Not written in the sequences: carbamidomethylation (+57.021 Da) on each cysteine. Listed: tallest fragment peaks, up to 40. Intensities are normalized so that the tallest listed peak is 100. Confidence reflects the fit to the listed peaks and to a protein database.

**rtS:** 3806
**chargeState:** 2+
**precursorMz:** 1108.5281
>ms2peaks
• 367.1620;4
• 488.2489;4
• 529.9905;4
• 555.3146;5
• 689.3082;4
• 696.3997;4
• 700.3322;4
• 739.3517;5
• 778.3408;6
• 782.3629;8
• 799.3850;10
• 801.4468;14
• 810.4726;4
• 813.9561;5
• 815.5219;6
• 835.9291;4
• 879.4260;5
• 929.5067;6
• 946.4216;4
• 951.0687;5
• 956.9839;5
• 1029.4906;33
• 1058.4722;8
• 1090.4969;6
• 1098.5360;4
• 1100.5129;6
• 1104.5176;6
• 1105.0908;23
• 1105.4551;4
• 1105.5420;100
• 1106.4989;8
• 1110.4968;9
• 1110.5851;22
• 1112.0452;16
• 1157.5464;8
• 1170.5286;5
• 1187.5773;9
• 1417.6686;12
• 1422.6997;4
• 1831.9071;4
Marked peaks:
mz,ion
367.1620,y3
1029.4906,y9
1157.5464,y10
1417.6686,y12
700.3322,b7
799.3850,b8
946.4216,b9
1187.5773,b11
782.3629,b8-NH3
1831.9071,b17-H2O
Possible peptides:
- ENISNAAVM[Oxidation]IQPSLTTYSFN 85%
- another sequence or form 15%
Formula: C96H150N24O34S
Mass error: -2.3 ppm
Matched intensity: 24%
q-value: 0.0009
Observed mass: 2215.042 Da
Specificity: one end was not made by the enzyme

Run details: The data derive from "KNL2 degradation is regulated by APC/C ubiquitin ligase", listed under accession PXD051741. Origin (species): Arabidopsis thaliana. Recorded for this sample: extract: IgG bead affinity purification, in-gel tryptic digest. Digestion enzyme: trypsin. The spectra were recorded on maXis.